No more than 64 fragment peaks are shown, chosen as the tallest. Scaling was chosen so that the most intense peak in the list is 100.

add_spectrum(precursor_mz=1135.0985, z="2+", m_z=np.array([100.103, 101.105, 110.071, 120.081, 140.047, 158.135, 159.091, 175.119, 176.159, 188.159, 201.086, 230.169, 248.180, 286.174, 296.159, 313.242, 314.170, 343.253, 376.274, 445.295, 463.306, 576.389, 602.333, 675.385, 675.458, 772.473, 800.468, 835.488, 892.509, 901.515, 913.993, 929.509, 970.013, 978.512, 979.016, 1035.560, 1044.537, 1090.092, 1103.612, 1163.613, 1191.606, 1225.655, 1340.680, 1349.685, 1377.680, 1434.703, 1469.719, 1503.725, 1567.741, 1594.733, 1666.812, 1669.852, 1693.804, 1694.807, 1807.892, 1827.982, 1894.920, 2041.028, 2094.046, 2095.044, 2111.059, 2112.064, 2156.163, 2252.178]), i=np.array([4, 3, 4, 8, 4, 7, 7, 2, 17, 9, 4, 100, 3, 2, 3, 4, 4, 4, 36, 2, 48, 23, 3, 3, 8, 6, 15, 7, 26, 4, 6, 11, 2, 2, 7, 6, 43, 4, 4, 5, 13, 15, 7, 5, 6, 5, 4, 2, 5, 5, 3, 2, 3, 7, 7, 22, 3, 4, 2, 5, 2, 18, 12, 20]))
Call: [+42.0106]-ASLEK[+229.1629]EDFWGC[+57.0215]VLSK[+229.1629]
Posterior probability: 99%
Mods: acetylation on the N-terminus, a TMT 6/10/11-plex tag on K5, carbamidomethylation on C11 and a TMT 6/10/11-plex tag on K15
Molecular formula: C97[13C]8H163N21[15N]2O30S
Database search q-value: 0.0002
Residues the ladder does not order: A1-S2
Peak identities:
120.081: imm(F)
159.091: imm(W)
201.086: b2
230.169: whole tag
286.174: a3
296.159: b3-H2O
314.170: b3
376.274: y1
445.295: y2-H2O
463.306: y2
576.389: y3
602.333: internal-K[+229.1629]ED
675.458: y4
772.473: a5
800.468: b5
835.488: y5
892.509: y6
901.515: a6
913.993: y11++
929.509: b6
978.512: y12++
1044.537: b7
1163.613: a8
1191.606: b8
1225.655: y8
1340.680: y9
1349.685: a9
1377.680: b9
1434.703: b10
1469.719: y10
1594.733: b11
1693.804: b12

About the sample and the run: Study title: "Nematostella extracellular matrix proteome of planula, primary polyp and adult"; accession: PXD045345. The sample was prepared from Nematostella vectensis. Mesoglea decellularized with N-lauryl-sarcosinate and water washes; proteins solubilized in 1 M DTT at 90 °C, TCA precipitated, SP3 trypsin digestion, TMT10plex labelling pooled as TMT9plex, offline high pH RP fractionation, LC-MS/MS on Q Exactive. Sample conditions: material: decellularized mesoglea (extracellular matrix). Digestion: trypsin. Instrument | Q Exactive.